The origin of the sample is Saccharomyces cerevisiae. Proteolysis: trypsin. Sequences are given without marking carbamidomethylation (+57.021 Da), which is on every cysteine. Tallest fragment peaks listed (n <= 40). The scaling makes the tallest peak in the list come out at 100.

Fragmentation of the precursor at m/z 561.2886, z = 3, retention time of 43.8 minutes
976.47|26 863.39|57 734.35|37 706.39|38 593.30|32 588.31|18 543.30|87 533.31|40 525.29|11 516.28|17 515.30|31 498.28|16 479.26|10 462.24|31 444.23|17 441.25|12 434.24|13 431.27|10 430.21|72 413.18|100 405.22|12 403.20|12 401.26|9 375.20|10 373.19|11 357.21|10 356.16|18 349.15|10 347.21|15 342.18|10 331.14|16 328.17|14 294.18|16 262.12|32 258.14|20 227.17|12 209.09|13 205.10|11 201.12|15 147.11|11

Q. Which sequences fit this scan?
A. TFRVDDELLNNAFK (almost certain, 99%)

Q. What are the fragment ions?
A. y1 = 147.11, y2 = 294.18, y3-H2O = 347.21, y4-NH3 = 462.24, y4 = 479.26, y5 = 593.30, y6 = 706.39, b6 = 734.35, b7 = 863.39, b8 = 976.47